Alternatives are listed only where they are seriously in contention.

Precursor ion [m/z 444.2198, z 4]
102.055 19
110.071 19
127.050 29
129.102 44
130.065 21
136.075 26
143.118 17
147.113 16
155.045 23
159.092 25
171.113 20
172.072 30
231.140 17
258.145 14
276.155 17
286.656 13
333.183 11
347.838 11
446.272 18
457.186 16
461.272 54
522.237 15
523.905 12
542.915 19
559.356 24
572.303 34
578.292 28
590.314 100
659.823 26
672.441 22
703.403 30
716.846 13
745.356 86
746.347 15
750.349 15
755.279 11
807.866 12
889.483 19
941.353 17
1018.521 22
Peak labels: 147.113 -> y1, 276.155 -> y2, 461.272 -> y4, 231.140 -> y4^2, 590.314 -> y5, 703.403 -> y6, 889.483 -> y7, 1018.521 -> y8, 578.292 -> y9^2, 659.823 -> y10^2, 716.846 -> y11^2, 745.356 -> y12^2, 171.113 -> b2, 129.102 -> y1-H2O, 258.145 -> y2-H2O, 572.303 -> y5-H2O, 286.656 -> y5-H2O^2, 143.118 -> a2, 172.072 -> internal GN, 102.055 -> immonium E, 110.071 -> immonium H, 136.075 -> immonium Y, 159.092 -> immonium W
Shortlist:
#1 LGNGNYHEWIEGKEK [high, 99%]
PTMs: none
Error: +1.1 ppm
Intensity explained: 70%
Cleavages seen: 12 of 14
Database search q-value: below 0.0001
From protein: Glycosyl hydrolase family 109 protein 1 (Amuc_0017, B2UL75)
Organism: Akkermansia muciniphila
Observed mass: 1772.850 Da
Residues the ladder does not order: L1-G2, G12-K13

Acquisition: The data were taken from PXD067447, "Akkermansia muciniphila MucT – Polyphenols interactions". Taxonomy: Akkermansia muciniphila ATCC BAA-835. The protein sample was treated with trypsin for digestion. The peptide ions were fragmented by HCD; the mass spectrometer was Orbitrap Exploris 480.